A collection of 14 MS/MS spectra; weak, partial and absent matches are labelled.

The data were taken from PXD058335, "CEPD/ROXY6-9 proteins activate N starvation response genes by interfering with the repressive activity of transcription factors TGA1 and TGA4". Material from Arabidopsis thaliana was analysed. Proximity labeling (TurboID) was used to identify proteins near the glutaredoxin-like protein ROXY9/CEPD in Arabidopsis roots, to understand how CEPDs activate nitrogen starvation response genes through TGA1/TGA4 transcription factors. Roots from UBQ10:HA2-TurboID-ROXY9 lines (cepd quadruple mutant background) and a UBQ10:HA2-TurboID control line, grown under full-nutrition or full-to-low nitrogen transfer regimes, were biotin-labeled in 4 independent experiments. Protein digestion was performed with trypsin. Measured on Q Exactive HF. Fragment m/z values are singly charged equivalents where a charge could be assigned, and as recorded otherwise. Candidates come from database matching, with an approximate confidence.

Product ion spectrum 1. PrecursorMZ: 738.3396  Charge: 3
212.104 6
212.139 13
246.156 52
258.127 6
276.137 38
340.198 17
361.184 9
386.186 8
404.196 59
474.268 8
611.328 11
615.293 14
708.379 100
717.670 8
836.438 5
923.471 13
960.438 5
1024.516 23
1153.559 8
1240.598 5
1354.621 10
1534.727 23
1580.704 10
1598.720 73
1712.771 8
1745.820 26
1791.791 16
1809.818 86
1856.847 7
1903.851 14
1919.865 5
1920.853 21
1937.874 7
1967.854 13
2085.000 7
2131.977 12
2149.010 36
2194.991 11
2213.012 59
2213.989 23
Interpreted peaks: 246.156 (y_2+) | 361.184 (y_3+) | 474.268 (y_4+) | 611.328 (y_5+) | 708.379 (y_6+) | 836.438 (y_7+) | 923.471 (y_8+) | 1024.516 (y_9+) | 1153.559 (y_10+) | 1240.598 (y_11+) | 1354.621 (y_12+) | 1598.720 (y_14+) | 1712.771 (y_15+) | 1809.818 (y_16+) | 1937.874 (y_17+) | 276.137 (b_2+) | 404.196 (b_3+) | 615.293 (b_5+) | 1967.854 (b_17+) | 1534.727 (y_14-CH4SO+) | 1580.704 (y_14-H2O+) | 1745.820 (y_16-CH4SO+) | 1791.791 (y_16-H2O+) | 1919.865 (y_17-H2O+) | 1920.853 (y_17-NH3+) | 960.438 (y_17-H2O++) | 212.139 (b_2-CH4SO+) | 258.127 (b_2-H2O+) | 340.198 (b_3-CH4SO+) | 386.186 (b_3-H2O+) | 1903.851 (b_17-CH4SO+) | 2213.012 (parent+) | 212.104 (PN internal)
Rank 1: M(+15.99)KQPNPM(+15.99)NSETSQPHLDAR
ID confidence: 99%
Alternative assignments: none found

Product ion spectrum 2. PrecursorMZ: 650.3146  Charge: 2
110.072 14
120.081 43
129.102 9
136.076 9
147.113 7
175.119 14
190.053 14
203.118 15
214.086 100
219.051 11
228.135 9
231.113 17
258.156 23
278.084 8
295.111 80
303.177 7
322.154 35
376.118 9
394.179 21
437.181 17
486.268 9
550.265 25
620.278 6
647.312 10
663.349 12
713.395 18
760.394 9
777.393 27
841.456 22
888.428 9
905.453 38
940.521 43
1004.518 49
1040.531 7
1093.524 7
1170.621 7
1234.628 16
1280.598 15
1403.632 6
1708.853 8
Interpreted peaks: 175.119 (y_1+) | 303.177 (y_2+) | 620.278 (y_5+)
Rank 1: (-17.03)-QNIGGNLAMDQR
ID confidence: 90%
Alternative assignments: none found

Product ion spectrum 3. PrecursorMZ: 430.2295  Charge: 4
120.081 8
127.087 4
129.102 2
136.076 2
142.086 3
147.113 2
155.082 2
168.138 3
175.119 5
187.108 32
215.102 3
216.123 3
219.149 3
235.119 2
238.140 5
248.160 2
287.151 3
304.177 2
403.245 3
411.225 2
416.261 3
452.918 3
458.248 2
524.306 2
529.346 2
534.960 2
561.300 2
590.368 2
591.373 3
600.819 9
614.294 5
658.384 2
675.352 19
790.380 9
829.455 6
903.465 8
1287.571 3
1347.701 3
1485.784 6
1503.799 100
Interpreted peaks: 175.119 (y_1+) | 238.140 (y_4++) | 675.352 (y_6+) | 790.380 (y_7+) | 903.465 (y_8+) | 600.819 (y_11++) | 452.918 (y_12+++) | 1503.799 (y_13+) | 534.960 (y_14+++) | 215.102 (b_2+) | 458.248 (y_4-NH3+) | 1485.784 (y_13-H2O+) | 187.108 (a_2+) | 304.177 (FR internal) | 403.245 (VFR internal) | 120.081 (Imm-F)
Rank 1: DVFRPSLLDAESGRR
ID confidence: 99%
Alternative assignments: none found

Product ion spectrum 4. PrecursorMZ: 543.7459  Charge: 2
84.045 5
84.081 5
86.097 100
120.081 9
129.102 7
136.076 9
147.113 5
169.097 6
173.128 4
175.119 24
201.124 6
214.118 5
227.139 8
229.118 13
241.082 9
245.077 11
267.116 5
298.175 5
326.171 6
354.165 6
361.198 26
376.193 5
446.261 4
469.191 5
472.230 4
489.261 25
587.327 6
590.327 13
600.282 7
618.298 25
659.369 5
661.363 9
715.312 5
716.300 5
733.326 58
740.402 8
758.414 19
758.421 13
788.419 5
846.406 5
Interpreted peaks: 175.119 (y_1+) | 361.198 (y_2+) | 489.261 (y_3+) | 618.298 (y_4+) | 733.326 (y_5+) | 846.406 (y_6+) | 241.082 (b_2+) | 354.165 (b_3+) | 469.191 (b_4+) | 472.230 (y_3-NH3+) | 600.282 (y_4-H2O+) | 715.312 (y_5-H2O+) | 716.300 (y_5-NH3+) | 84.045 (a_1+) | 326.171 (a_3+) | 201.124 (ID-CO internal) | 229.118 (ID internal) | 245.077 (DE internal) | 86.097 (Imm-L/I)
Rank 1: (-17.03)-QEIDEQWR
ID confidence: 99%
Alternative assignments: none found

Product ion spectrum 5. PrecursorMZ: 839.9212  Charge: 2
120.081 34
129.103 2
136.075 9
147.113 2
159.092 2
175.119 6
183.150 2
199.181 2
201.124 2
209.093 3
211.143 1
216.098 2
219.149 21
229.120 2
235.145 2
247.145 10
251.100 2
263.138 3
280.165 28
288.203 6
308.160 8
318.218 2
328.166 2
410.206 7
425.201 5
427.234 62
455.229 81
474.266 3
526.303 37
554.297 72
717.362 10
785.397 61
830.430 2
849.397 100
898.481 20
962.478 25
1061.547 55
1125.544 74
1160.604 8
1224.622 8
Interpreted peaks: 175.119 (y_1+) | 288.203 (y_2+) | 474.266 (y_4+) | 849.397 (y_7+) | 425.201 (y_7++) | 962.478 (y_8+) | 1125.544 (y_9+) | 1224.622 (y_10+) | 209.093 (b_2+) | 308.160 (b_3+) | 455.229 (b_4+) | 554.297 (b_5+) | 717.362 (b_6+) | 785.397 (y_7-CH4SO+) | 898.481 (y_8-CH4SO+) | 1061.547 (y_9-CH4SO+) | 280.165 (a_3+) | 427.234 (a_4+) | 526.303 (a_5+) | 183.150 (IP-CO internal) | 211.143 (IP internal) | 219.149 (VF-CO internal) | 235.145 (VY-CO internal) | 247.145 (VF internal) | 263.138 (VY internal) | 410.206 (FVY internal) | 120.081 (Imm-F) | 136.075 (Imm-Y)
Rank 1: (-17.03)-QPVFVYIPM(+15.99)MGELR
ID confidence: 55%
Alternative assignments: (-17.03)-QPVFVYIPMM(+15.99)GELR [40%]
Localization is not certain.

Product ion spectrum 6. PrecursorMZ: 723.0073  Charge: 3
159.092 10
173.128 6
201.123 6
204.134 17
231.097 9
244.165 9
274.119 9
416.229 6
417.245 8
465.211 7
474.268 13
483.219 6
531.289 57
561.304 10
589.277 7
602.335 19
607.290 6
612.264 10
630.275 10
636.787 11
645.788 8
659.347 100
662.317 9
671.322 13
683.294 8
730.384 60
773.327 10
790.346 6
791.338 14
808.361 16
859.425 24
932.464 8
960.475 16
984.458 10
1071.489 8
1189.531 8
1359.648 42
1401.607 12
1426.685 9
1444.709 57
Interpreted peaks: 204.134 (y_2+) | 417.245 (y_5+) | 474.268 (y_6+) | 531.289 (y_7+) | 659.347 (y_9+) | 730.384 (y_10+) | 859.425 (y_11+) | 960.475 (y_12+) | 1359.648 (y_17+) | 607.290 (b_5+) | 808.361 (b_7+) | 671.322 (y_17-H2O++) | 589.277 (b_5-H2O+) | 790.346 (b_7-H2O+) | 791.338 (b_7-NH3+) | 1189.531 (b_12-H2O+) | 231.097 (TE internal) | 274.119 (SW internal) | 159.092 (Imm-W)
Rank 1: IGSWYSNPGSGTTEAGAGGGGVGK
ID confidence: 90%
Alternative assignments: none found

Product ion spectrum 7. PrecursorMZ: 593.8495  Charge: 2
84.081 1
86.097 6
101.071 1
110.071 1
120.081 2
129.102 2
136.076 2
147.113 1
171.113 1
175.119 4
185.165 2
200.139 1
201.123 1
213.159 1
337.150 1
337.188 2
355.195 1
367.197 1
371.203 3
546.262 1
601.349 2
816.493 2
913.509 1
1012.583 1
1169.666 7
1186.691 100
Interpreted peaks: 175.119 (y_1+) | 816.493 (y_8+) | 371.203 (b_3+) | 913.509 (b_9+) | 1012.583 (b_10+) | 1186.691 (parent+) | 86.097 (Imm-L/I)
Rank 1: RVDASILSAVR
ID confidence: 90%
Alternative assignments: none found

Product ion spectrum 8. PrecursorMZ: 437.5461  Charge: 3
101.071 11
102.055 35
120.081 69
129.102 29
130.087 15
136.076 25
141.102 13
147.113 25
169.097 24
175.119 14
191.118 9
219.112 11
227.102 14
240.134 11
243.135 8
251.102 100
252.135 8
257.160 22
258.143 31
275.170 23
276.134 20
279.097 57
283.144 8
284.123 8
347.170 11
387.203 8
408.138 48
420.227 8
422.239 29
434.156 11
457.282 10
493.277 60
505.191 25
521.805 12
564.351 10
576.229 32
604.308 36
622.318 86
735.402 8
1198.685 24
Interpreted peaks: 147.113 (y_1+) | 275.170 (y_2+) | 422.239 (y_3+) | 493.277 (y_4+) | 622.318 (y_5+) | 735.402 (y_6+) | 279.097 (b_2+) | 408.138 (b_3+) | 505.191 (b_4+) | 576.229 (b_5+) | 129.102 (y_1-H2O+) | 130.087 (y_1-NH3+) | 257.160 (y_2-H2O+) | 258.143 (y_2-NH3+) | 604.308 (y_5-H2O+) | 251.102 (a_2+) | 141.102 (PA-CO internal) | 169.097 (PA internal) | 191.118 (AF-CO internal) | 219.112 (AF internal) | 227.102 (EP internal) | 243.135 (IE internal) | 276.134 (FQ internal) | 347.170 (AFQ internal) | 101.071 (Imm-Q) | 102.055 (Imm-E) | 120.081 (Imm-F) | 136.076 (Imm-Y)
Rank 1: DYEPAIEAFQK
ID confidence: 99%
Alternative assignments: none found

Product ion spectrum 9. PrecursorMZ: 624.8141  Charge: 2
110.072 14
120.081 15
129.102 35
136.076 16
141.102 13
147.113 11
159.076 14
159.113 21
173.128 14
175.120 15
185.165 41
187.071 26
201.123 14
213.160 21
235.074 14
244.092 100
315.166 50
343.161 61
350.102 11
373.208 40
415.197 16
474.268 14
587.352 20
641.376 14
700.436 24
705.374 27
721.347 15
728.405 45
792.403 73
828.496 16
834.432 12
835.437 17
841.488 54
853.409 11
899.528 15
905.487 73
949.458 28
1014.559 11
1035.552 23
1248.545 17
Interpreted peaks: 175.120 (y_1+) | 474.268 (y_4+) | 587.352 (y_5+) | 700.436 (y_6+) | 828.496 (y_7+) | 899.528 (y_8+) | 1014.559 (y_9+) | 235.074 (b_2+) | 350.102 (b_3+)
Rank 1: M(+15.99)SDAQLLDIAR
ID confidence: 90%
Alternative assignments: none found

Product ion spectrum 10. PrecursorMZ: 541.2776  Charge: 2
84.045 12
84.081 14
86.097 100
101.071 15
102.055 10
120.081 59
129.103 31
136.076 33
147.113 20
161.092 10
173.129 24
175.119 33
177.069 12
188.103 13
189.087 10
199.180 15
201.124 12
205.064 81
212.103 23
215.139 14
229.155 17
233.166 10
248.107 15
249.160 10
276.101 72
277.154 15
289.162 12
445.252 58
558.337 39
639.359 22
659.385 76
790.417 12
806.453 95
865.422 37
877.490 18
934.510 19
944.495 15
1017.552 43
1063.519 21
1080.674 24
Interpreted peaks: 175.119 (y_1+) | 289.162 (y_2+) | 445.252 (y_4+) | 558.337 (y_5+) | 659.385 (y_6+) | 806.453 (y_7+) | 877.490 (y_8+) | 934.510 (y_9+) | 205.064 (b_2+) | 276.101 (b_3+) | 212.103 (b_3-CH4SO+) | 177.069 (a_2+) | 248.107 (a_3+) | 215.139 (TL internal) | 86.097 (Imm-L/I) | 120.081 (Imm-F)
Rank 1: M(+15.99)GAFTLGVNR
ID confidence: 99%
Alternative assignments: none found

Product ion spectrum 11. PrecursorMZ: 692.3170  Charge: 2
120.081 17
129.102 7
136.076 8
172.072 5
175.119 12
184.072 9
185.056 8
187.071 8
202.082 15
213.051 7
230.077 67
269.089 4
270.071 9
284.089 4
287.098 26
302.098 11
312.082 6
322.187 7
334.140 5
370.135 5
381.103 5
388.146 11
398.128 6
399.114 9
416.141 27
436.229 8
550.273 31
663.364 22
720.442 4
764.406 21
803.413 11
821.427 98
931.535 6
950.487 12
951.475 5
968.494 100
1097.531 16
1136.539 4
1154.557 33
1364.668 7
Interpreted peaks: 175.119 (y_1+) | 322.187 (y_2+) | 436.229 (y_3+) | 550.273 (y_4+) | 764.406 (y_6+) | 821.427 (y_7+) | 968.494 (y_8+) | 1097.531 (y_9+) | 1154.557 (y_10+) | 230.077 (b_2+) | 287.098 (b_3+) | 416.141 (b_4+) | 803.413 (y_7-H2O+) | 950.487 (y_8-H2O+) | 951.475 (y_8-NH3+) | 1136.539 (y_10-H2O+) | 213.051 (b_2-NH3+) | 269.089 (b_3-H2O+) | 270.071 (b_3-NH3+) | 398.128 (b_4-H2O+) | 399.114 (b_4-NH3+) | 202.082 (a_2+) | 388.146 (a_4+) | 187.071 (GE internal) | 284.089 (DGE-H2O internal) | 302.098 (DGE internal) | 334.140 (GEF internal) | 120.081 (Imm-F)
Rank 1: NDGEFGTINNFR
ID confidence: 99%
Alternative assignments: none found

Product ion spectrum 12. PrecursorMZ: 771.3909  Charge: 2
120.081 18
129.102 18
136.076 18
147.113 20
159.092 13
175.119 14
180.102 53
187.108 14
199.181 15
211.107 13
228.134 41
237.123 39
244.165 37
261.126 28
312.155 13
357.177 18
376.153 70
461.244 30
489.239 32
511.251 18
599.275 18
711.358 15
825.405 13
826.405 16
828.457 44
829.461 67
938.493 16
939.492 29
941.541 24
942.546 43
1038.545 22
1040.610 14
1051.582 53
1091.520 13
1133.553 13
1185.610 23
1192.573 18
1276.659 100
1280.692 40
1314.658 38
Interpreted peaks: 147.113 (y_1+) | 1038.545 (y_10+) | 1185.610 (y_11+) | 1314.658 (y_12+) | 228.134 (b_2+) | 357.177 (b_3+) | 129.102 (y_1-H2O+) | 187.108 (y_2-NH3+) | 211.107 (b_2-NH3+) | 120.081 (Imm-F)
Rank 1: VQEFSTTFEGVLGK
ID confidence: 90%
Alternative assignments: none found

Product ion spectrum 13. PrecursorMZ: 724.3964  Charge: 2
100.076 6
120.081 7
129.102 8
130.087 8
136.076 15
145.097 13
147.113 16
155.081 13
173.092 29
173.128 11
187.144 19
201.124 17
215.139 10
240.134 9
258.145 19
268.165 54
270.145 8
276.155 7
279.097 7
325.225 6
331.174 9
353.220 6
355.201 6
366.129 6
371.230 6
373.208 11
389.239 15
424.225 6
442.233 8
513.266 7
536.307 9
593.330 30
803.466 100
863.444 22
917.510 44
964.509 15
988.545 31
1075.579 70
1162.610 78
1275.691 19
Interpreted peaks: 147.113 (y_1+) | 276.155 (y_2+) | 389.239 (y_3+) | 536.307 (y_4+) | 593.330 (y_5+) | 803.466 (y_7+) | 917.510 (y_8+) | 988.545 (y_9+) | 1075.579 (y_10+) | 1162.610 (y_11+) | 1275.691 (y_12+) | 173.092 (b_2+) | 373.208 (b_4+) | 129.102 (y_1-H2O+) | 130.087 (y_1-NH3+) | 258.145 (y_2-H2O+) | 371.230 (y_3-H2O+) | 155.081 (b_2-H2O+) | 268.165 (b_3-H2O+) | 355.201 (b_4-H2O+) | 442.233 (b_5-H2O+) | 513.266 (b_6-H2O+) | 145.097 (a_2+) | 173.128 (LS-CO internal) | 187.144 (TL-CO internal) | 201.124 (LS internal) | 215.139 (TL internal) | 120.081 (Imm-F)
Rank 1: ATLSSANPLGFLEK
ID confidence: 99%
Alternative assignments: none found

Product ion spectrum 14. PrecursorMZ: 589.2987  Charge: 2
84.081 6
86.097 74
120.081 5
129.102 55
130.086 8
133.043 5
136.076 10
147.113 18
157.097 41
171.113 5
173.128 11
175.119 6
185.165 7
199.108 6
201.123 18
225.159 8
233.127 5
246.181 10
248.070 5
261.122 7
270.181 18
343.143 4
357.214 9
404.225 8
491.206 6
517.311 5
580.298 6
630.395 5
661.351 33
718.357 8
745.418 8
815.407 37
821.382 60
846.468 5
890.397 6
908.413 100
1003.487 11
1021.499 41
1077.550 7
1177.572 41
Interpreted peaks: 147.113 (y_1+) | 246.181 (y_2+) | 661.351 (y_6+) | 821.382 (y_7+) | 908.413 (y_8+) | 1021.499 (y_9+) | 157.097 (b_2+) | 270.181 (b_3+) | 357.214 (b_4+) | 130.086 (y_1-NH3+) | 890.397 (y_8-H2O+) | 1003.487 (y_9-H2O+) | 129.102 (a_2+) | 173.128 (LS-CO internal) | 201.123 (LS internal) | 248.070 (SC(+57.02) internal) | 84.081 (Imm-K-NH3) | 86.097 (Imm-L/I) | 133.043 (Imm-C(cam))
Rank 1: GVLSC(+57.02)ASQEVK
ID confidence: 99%
Alternative assignments: none found